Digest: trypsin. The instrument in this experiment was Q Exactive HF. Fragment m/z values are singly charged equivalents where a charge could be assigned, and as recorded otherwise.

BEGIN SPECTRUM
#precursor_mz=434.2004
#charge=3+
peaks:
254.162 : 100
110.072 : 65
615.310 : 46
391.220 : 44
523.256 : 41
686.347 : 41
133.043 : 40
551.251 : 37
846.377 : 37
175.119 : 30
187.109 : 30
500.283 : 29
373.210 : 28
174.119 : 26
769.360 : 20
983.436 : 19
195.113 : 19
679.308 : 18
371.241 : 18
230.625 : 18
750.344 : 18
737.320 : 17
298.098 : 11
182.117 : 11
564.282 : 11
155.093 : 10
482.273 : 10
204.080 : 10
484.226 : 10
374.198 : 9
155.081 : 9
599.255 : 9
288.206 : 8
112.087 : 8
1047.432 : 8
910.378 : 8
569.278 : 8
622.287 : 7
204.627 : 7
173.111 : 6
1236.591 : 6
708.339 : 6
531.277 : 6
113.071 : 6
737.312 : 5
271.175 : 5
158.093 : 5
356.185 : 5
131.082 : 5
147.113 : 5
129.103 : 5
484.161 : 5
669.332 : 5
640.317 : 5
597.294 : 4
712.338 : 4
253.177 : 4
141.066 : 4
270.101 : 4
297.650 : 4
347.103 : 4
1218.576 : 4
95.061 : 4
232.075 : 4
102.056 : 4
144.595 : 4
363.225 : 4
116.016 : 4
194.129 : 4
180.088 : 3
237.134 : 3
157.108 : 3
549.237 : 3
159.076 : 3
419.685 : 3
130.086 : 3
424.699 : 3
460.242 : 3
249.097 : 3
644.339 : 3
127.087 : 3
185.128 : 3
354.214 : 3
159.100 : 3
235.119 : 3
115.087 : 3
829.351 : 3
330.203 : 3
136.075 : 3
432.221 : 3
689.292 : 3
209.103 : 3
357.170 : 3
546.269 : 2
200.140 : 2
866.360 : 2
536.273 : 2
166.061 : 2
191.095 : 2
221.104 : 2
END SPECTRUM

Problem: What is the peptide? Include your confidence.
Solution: RPHC(cam)ADEM(ox)IR
Confidence: firm, 99%
Next best: nothing close

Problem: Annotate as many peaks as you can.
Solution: 102.056 [E immonium] | 110.072 [H immonium] | 112.087 [R-NH3 immonium] | 133.043 [C(cam) immonium] | 157.108 [y1-H2O] | 158.093 [y1-NH3] | 175.119 [y1] | 187.109 [b3-H2O(2+)] | 204.080 [int. C(cam)A-CO] | 232.075 [int. C(cam)A] | 235.119 [int. PH] | 237.134 [b2-NH3] | 254.162 [b2] | 270.101 [int. HC(cam)-CO] | 271.175 [y2-NH3] | 288.206 [y2] | 298.098 [int. HC(cam)] | 347.103 [int. C(cam)AD] | 363.225 [a3] | 371.241 [y3-CH4SO] | 373.210 [b3-H2O] | 374.198 [b3-NH3] | 391.220 [b3] | 484.161 [int. HC(cam)AD] | 500.283 [y4-CH4SO] | 523.256 [a4] | 546.269 [y4-H2O] | 551.251 [b4] | 564.282 [y4] | 615.310 [y5-CH4SO] | 622.287 [b5] | 679.308 [y5] | 686.347 [y6-CH4SO] | 737.312 [b6] | 750.344 [y6] | 846.377 [y7-CH4SO] | 866.360 [b7] | 910.378 [y7] | 983.436 [y8-CH4SO] | 1047.432 [y8]